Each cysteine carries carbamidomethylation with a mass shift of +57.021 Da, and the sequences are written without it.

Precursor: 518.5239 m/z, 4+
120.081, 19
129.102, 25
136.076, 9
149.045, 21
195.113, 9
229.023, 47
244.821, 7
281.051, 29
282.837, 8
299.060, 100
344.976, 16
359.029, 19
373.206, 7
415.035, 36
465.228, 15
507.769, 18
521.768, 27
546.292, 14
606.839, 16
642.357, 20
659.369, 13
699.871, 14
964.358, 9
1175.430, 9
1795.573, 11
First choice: KGAREENSGLLQELEELR
Conf.: 60%
Could also be: none of these, 40%
Measured neutral mass: 2070.066 Da
Fragment assignments:
521.768,b10 2+
642.357,y5-NH3
120.081,b3-H2O 2+
465.228,b9 2+
546.292,y4
659.369,y5

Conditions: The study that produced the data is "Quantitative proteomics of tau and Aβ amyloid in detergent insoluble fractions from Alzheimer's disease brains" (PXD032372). The sample was obtained from Homo sapiens. Recorded for this sample: material: frontal cortex; clinical group: Alzheimer's disease. Proteins were proteolysed with Lys-N. Run on Orbitrap Eclipse, fragmented with HCD.